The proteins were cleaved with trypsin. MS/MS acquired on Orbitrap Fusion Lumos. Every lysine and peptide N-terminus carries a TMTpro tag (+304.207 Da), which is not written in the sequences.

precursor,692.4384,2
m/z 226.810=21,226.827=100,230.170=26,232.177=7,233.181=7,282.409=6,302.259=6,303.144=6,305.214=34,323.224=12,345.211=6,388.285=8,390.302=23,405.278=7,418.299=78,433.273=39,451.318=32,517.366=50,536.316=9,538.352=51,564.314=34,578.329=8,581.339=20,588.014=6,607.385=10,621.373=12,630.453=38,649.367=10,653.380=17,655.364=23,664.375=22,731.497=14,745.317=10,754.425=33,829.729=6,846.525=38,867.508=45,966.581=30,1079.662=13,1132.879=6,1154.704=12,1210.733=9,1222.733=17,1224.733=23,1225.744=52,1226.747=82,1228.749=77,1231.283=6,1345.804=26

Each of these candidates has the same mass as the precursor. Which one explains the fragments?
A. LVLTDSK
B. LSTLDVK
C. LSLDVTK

(A)

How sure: 99%
Fragment assignments:
m/z 305.214: intact tag
m/z 390.302: a1+
m/z 418.299: b1+
m/z 451.318: y1+
m/z 517.366: b2+
m/z 538.352: y2+
m/z 630.453: b3+
m/z 653.380: y3+
m/z 731.497: b4+
m/z 754.425: y4+
m/z 846.525: b5+
m/z 867.508: y5+
m/z 966.581: y6+